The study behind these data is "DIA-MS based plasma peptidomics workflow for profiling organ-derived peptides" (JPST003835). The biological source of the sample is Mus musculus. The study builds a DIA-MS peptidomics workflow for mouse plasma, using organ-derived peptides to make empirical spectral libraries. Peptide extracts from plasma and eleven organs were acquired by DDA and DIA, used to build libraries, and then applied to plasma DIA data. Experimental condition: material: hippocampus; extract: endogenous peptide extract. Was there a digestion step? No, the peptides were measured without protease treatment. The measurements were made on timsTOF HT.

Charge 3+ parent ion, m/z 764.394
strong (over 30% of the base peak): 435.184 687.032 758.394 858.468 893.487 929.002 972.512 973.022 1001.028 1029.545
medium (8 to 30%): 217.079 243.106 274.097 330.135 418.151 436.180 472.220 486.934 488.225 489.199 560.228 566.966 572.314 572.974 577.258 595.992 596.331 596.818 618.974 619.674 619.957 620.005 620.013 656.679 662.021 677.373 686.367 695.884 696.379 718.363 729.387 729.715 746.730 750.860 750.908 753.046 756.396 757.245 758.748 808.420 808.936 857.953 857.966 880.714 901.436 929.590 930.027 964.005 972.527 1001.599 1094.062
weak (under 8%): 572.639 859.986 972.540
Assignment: GTQGAKEAPVPRPTPQVAASGGQS [0.90]
Formula: C96H159N31O34
Intensity explained: 60%
Protein match: Serine/threonine-protein phosphatase 2A 56 kDa regulatory subunit beta isoform (Ppp2r5b, Q6PD28)
Position in protein: 474-497
Organism: Mus musculus
Observed mass: 2290.160 Da
Order taken from the database: G1-R12, P13-T14, P15-Q16, Q23-S24
Interpreted peaks:
y5 435.184
y7 577.258
y10 901.436
b12^2 596.818
b14^2 695.884
b16^2 808.420
b17^2 857.966
b18^2 893.487
b19^2 929.002
b20^2 972.512
b21^2 1001.028
b22^2 1029.545
y2-NH3 217.079
y4-H2O 330.135
y5-NH3 418.151
y6-NH3 489.199
y7-NH3 560.228
b20-NH3^2 964.005
prec-H2O^3 758.394
internal-PRPTPQ 677.373
b14^2+i 696.379
b17^2+i 858.468
b20^2+i 973.022